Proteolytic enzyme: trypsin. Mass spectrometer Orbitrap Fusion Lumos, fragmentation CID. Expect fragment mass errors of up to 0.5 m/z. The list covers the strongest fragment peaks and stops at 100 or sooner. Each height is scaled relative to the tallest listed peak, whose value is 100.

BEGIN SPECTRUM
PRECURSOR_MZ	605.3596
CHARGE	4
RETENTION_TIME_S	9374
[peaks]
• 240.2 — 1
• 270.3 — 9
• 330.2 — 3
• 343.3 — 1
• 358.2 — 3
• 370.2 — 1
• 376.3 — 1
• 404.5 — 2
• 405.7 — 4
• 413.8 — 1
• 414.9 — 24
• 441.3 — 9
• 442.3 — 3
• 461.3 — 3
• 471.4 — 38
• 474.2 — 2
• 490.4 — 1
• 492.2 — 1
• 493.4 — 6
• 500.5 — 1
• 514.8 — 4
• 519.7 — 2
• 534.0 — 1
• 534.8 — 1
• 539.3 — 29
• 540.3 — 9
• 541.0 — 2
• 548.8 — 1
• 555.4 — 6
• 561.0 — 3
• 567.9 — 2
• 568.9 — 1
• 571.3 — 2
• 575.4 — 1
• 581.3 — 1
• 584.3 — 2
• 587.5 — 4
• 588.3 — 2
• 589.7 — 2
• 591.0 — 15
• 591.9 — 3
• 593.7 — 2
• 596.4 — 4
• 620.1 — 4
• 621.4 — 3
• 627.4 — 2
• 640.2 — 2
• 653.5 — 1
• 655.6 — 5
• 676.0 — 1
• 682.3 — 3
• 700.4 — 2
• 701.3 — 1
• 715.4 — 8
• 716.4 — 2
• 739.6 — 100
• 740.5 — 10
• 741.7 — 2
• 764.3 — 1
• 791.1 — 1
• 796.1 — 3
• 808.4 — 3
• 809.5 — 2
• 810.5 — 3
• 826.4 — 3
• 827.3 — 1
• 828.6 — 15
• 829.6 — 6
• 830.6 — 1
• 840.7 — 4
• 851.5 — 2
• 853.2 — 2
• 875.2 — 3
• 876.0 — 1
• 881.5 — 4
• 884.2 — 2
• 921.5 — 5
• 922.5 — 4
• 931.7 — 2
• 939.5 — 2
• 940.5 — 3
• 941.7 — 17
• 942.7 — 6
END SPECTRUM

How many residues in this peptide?
Peptide length = 22 residues.

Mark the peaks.
539.3 is y5; 270.3 is y5^2+; 655.6 is y13^2+; 796.1 is y16^2+ +LPA; 715.4 is b5; 828.6 is b6 +L; 414.9 is b6^2+; 941.7 is b7 +L; 471.4 is b7^2+; 591.0 is b10^2+ +PAA; 840.7 is b15^2+; 739.6 is y7 or y15^2+; 540.3 is y5 13C; 716.4 is b5 13C; 829.6 is b6 13C; 942.7 is b7 13C

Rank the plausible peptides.
[TMT6plex]-TLSALLLPAAGLDDVSLPVAPR 99%